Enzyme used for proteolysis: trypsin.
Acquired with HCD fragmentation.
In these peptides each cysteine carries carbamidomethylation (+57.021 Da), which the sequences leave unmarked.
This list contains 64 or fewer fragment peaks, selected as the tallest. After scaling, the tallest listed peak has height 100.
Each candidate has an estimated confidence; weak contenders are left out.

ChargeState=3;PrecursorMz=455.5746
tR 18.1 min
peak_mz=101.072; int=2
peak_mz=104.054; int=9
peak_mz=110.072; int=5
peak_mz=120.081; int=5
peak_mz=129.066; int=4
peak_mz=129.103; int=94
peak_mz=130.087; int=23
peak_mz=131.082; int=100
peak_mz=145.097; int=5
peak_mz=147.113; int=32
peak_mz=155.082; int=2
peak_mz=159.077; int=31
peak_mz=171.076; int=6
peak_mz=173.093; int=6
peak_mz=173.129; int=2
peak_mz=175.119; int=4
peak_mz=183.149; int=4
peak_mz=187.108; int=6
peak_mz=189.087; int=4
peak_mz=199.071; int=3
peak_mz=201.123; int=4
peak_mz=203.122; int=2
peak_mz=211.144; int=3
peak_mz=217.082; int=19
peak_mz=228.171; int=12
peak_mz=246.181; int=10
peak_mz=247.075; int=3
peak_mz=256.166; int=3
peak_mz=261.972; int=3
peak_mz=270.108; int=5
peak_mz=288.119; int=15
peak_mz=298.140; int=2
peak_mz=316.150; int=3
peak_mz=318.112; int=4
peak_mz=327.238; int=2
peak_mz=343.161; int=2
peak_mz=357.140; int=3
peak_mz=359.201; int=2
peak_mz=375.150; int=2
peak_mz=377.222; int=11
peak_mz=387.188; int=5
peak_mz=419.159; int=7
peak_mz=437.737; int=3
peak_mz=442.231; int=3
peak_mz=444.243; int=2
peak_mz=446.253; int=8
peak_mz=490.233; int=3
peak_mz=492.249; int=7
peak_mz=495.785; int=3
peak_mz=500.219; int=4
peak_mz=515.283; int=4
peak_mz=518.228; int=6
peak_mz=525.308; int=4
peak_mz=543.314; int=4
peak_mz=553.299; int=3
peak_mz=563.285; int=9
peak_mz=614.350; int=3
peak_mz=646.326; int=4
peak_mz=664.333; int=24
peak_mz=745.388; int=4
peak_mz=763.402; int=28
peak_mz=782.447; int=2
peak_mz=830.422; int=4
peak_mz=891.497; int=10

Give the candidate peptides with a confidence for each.
SATDVKVTADMVK 99%

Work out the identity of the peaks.
104.054: M immonium | 129.103: y1-18 | 130.087: y1-17 | 131.082: a2 | 145.097: internal AT-28 | 147.113: y1 | 155.082: internal AT-18 | 159.077: b2 | 173.093: internal AT | 173.129: internal VT-28 | 189.087: internal TD-28 | 199.071: internal TD-18 | 201.123: internal VT | 217.082: internal TD | 228.171: y2-18 | 246.181: y2 | 247.075: internal DM | 270.108: internal ATD-18 | 288.119: internal ATD | 298.140: internal TDV-18 | 316.150: internal TDV | 318.112: internal ADM | 327.238: internal VKV | 357.140: b4-18 | 375.150: b4 | 377.222: y3 | 387.188: internal ATDV | 419.159: internal TADM | 437.737: y8-17^2 | 444.243: internal TDVK | 446.253: y8^2 | 492.249: y4 | 495.785: y9^2 | 553.299: y10^2 | 563.285: y5 | 646.326: y6-18 | 664.333: y6 | 745.388: y7-18 | 763.402: y7 | 891.497: y8

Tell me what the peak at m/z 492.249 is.
That peak, m/z 492.249, is y4: the last 4 residues (DMVK), charge 1+.

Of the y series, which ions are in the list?
y1, y2, y3, y4, y5, y6, y7, y8, y9 and y10.

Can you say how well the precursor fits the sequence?
Theory gives m/z 455.5745; the error is then +0.2 ppm.